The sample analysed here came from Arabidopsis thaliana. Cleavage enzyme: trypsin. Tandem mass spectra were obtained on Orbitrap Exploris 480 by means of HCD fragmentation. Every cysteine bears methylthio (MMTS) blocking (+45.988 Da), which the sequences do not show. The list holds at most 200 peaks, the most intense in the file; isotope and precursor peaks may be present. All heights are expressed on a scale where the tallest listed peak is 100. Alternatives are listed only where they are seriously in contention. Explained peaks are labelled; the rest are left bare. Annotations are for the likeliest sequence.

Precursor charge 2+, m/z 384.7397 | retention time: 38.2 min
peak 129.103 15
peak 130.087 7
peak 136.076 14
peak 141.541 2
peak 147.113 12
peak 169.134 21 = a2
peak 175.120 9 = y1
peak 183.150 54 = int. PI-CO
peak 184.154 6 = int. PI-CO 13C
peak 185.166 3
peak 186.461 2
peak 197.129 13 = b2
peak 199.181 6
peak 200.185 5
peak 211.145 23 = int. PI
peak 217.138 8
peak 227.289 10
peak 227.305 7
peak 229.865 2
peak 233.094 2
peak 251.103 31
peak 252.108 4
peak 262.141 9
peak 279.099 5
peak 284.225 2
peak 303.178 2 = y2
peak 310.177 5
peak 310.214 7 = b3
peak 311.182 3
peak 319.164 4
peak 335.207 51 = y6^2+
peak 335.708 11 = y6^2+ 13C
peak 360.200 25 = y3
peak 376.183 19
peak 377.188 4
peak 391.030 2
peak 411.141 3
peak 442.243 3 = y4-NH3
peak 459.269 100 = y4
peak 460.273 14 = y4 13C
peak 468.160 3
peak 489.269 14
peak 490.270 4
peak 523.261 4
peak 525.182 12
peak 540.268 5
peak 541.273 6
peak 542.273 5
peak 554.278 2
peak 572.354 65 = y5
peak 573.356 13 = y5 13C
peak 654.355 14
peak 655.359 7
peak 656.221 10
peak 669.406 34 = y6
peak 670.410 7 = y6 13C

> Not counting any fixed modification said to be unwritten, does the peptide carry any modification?
No, there is none to report.

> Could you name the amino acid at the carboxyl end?
Arginine (R).

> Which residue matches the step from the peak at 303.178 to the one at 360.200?
The residue matching the gap of 57.022 is glycine (G), residue mass 57.021.

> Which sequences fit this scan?
- VPIVGQR (very high, 99%)